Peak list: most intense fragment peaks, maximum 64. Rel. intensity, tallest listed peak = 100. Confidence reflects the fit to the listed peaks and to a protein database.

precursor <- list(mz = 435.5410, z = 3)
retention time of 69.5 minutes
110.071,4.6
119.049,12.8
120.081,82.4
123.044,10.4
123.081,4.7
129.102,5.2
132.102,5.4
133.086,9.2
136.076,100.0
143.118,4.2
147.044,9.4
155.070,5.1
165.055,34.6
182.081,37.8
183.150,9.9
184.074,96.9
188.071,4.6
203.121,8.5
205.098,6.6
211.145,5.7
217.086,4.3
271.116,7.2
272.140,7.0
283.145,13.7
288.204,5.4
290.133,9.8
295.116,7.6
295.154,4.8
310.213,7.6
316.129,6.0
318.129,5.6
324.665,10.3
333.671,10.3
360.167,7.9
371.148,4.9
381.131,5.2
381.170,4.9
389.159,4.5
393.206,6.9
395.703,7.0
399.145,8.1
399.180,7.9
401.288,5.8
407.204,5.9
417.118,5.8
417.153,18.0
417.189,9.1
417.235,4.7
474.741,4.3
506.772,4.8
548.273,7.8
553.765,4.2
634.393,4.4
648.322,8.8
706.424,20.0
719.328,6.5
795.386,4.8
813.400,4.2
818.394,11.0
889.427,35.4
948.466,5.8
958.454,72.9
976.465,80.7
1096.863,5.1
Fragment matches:
m/z 182.081: y1
m/z 719.328: b5
m/z 360.167: b5++
m/z 818.394: b6
m/z 889.427: b7
m/z 976.465: b8
m/z 958.454: b8-H2O
m/z 283.145: a2
m/z 948.466: a8
m/z 110.071: Imm-H
m/z 120.081: Imm-F
m/z 136.076: Imm-Y
Peptide matches:
1. YFHDRVASFY - 99%
Molecular formula: C63H81N15O16 | Intensity explained: 49% | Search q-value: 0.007 | Protein: GATOR2 complex protein MIOS (MIOS, Q9NXC5) | Residues whose order the peaks leave open: Y1-R5

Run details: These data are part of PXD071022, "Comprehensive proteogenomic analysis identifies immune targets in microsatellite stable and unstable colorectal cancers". Sample species: Homo sapiens. The sample: material: primary tumor tissue (colon); clinical group: colorectal adenocarcinoma; extract: HLA class I peptides (W6/32 immunoprecipitation). Prep note: protease digestion skipped. Instrument used: Orbitrap Ascend.